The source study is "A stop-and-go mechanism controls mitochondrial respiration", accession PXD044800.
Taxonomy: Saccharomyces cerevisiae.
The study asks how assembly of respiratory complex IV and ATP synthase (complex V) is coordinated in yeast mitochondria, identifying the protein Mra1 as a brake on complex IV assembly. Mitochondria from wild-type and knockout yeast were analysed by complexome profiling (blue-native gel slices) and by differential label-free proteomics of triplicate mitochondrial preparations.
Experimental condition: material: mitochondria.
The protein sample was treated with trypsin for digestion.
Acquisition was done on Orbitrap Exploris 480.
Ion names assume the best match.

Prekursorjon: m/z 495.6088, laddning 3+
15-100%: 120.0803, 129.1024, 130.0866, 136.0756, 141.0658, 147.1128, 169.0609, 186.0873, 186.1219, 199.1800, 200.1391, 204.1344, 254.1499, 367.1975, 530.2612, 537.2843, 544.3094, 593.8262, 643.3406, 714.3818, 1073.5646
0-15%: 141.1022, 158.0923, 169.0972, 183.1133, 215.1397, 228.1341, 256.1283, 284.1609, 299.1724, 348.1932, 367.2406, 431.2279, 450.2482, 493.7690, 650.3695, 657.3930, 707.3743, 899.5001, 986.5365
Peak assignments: 147.1128: y1 +K; 204.1344: y2 +G; 367.1975: y3 +Y; 530.2612: y4 +Y; 643.3406: y5 +L; 714.3818: y6 +A; 899.5001: y7 +K[+57.0215]; 450.2482: y7²⁺; 986.5365: y8 +S; 493.7690: y8²⁺; 1073.5646: y9 +S; 537.2843: y9²⁺; 593.8262: y10²⁺ +L; 650.3695: y11²⁺ +L; 186.0873: b2 +AN; 299.1724: b3 +L; 129.1024: y1-H2O; 130.0866: y1-NH3; 186.1219: y2-H2O; 169.0609: b2-NH3; 158.0923: a2; 200.1391: internal-NL-CO; 228.1341: internal-NL; 348.1932: internal-ALY; 431.2279: internal-SSK[+57.0215]A; 136.0756: immonium Y
Peptide call: ANLLSSK[+57.0215]ALYYGK (fairly confident, 90%)
Modifications: carbamidomethylation on K7
Monoisotopic mass: 1483.8035 Da
Mass error: +0.7 ppm
Share of listed intensity explained: 75%
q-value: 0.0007
Taxon: Saccharomyces cerevisiae
Stretches of unproven order: A1-N2